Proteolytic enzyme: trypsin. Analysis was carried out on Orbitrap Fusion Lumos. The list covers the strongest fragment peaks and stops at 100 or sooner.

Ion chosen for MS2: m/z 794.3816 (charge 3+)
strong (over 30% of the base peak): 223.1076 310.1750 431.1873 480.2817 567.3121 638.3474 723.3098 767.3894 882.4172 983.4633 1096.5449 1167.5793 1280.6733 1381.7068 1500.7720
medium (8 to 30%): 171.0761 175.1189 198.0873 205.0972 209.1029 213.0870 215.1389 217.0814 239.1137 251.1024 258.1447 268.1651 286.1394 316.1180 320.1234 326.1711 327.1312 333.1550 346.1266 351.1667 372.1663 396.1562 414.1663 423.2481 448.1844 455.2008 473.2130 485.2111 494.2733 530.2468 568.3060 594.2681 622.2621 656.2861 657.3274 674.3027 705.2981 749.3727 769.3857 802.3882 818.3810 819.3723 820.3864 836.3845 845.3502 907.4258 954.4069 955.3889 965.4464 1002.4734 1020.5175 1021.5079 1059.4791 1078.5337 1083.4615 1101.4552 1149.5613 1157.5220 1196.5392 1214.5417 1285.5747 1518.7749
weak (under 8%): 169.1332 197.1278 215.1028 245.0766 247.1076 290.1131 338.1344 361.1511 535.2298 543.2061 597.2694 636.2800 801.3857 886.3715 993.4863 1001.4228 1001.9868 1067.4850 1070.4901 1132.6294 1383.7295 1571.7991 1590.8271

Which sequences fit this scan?
#1 AGSYSYYAHTLALTDEASGLYK (prob. 99%)

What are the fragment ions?
310.1750  y2
480.2817  y4
567.3121  y5
638.3474  y6
767.3894  y7
882.4172  y8
983.4633  y9
1096.5449  y10
1167.5793  y11
1280.6733  y12
1381.7068  y13
1518.7749  y14
1001.9868  y18^2
1101.4552  b10
1214.5417  b11
1285.5747  b12
749.3727  y7-18
965.4464  y9-18
1078.5337  y10-18
1149.5613  y11-18
1500.7720  y14-18
1571.7991  y15-18
198.0873  b3-18
361.1511  b4-18
448.1844  b5-18
845.3502  b8-18
1196.5392  b11-18
197.1278  int TL-18
209.1029  int AH
215.1389  int TL
217.0814  int TD
223.1076  int SY-28
239.1137  int HT
245.0766  int DE
251.1024  int SY
258.1447  int SGL
320.1234  int SYS-18
327.1312  int YY
338.1344  int SYS
372.1663  int YAH
396.1562  int YSY-18
414.1663  int YSY
473.2130  int YAHT
535.2298  int YYAH

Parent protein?
Uncharacterized protein (g.24705, A0A1B6FRX3, Cuerna arida), residues 679 to 700 (other genes whose proteins hold it: 1).